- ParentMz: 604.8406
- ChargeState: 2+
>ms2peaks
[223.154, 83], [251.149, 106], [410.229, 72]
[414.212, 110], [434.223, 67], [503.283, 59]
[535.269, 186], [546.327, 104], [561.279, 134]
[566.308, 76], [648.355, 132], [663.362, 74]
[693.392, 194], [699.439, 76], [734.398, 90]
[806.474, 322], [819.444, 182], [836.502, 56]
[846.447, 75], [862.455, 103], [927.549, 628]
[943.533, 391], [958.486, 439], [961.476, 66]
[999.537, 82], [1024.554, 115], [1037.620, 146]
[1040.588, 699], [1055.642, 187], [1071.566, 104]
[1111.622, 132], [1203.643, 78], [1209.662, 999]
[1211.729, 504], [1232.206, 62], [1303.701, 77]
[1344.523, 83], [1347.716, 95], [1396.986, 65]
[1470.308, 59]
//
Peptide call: PAPHLFAQLSK
Confidence: 99%
Also possible: none in contention
Molecular formula: C57H89N15O14; Intensity explained: 30%; Cleavages seen: 8 of 10; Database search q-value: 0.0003; Taxon: Mus musculus; Measured neutral mass: 1207.667 Da
Assignments: y5 = 546.327 | PHLFA internal = 566.308 | b6 = 663.362 | y6 = 693.392 | b7 = 734.398 | y7 = 806.474 | b8 = 862.455 | y8 = 943.533 | y9 = 1040.588 | y10 = 1111.622

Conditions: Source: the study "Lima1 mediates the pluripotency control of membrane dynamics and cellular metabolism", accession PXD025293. Sample species: Mus musculus. Sample conditions: treatment: proximity-dependent biotinylation of Lima1 interactors; extract: anti-biotin antibody enrichment of biotinylated peptides. Digestion was done with trypsin. MS/MS acquired on timsTOF Pro. The software merged each recognised isotope cluster into one peak at charge 1.